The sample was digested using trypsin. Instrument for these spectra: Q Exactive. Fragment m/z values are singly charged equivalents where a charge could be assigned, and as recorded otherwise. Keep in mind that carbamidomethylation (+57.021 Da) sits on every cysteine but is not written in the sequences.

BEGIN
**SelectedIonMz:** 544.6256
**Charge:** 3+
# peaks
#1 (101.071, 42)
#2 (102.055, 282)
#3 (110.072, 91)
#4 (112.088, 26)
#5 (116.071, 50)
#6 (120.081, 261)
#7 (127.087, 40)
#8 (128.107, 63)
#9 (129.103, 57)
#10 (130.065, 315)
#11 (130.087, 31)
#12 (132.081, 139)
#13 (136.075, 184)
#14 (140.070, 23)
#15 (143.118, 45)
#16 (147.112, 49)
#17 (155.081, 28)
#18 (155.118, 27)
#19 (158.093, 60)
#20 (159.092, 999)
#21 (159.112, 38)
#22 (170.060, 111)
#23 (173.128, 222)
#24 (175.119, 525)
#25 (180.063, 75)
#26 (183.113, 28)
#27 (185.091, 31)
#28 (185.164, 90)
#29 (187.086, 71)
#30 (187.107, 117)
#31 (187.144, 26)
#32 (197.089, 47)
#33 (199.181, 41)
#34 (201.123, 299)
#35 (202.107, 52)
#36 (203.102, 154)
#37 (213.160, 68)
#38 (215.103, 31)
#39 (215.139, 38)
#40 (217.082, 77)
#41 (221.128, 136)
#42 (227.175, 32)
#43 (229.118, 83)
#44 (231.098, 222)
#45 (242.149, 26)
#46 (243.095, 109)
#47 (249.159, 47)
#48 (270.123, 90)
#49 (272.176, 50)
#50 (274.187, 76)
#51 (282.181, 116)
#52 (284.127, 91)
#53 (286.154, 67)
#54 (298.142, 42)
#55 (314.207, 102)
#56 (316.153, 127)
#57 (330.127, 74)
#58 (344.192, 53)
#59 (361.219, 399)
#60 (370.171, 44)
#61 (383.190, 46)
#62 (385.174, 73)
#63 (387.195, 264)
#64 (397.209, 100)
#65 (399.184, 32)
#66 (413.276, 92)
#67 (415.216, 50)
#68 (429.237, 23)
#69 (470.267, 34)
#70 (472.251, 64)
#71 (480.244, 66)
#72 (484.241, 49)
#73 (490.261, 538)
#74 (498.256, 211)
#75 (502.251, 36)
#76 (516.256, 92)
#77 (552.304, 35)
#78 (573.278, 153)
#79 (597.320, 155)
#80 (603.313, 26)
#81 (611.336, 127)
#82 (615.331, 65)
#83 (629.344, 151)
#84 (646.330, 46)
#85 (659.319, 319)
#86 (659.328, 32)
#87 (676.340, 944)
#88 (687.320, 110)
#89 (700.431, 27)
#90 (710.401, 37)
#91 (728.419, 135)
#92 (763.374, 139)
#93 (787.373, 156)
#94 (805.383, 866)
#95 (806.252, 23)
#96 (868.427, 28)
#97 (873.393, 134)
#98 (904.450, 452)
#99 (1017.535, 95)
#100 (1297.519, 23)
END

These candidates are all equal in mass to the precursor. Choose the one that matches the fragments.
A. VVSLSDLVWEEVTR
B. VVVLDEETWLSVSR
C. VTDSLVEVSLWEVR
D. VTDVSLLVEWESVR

The answer is D.

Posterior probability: 99%
Peaks accounted for:
Imm-E	102.06
Imm-R-NH3	112.09
y1-NH3	158.09
Imm-W	159.09
internal VS-CO	159.11
a2	173.13
y1	175.12
b2-H2O	183.11
internal LV-CO	185.16
internal VS	187.11
internal LL-CO	199.18
b2	201.12
internal LV	213.16
internal DV	215.10
internal TD	217.08
internal LL	227.18
internal VE	229.12
y2	274.19
b3-H2O	298.14
internal SLL	314.21
b3	316.15
y3-NH3	344.19
y3	361.22
b4-H2O	397.21
internal VSLL	413.28
b4	415.22
y4-H2O	472.25
b5-H2O	484.24
y4	490.26
b5	502.25
b6-H2O	597.32
b6	615.33
y5-NH3	659.32
y5	676.34
b7-H2O	710.40
b7	728.42
y6-H2O	787.37
y6	805.38
y7	904.45
y8	1017.54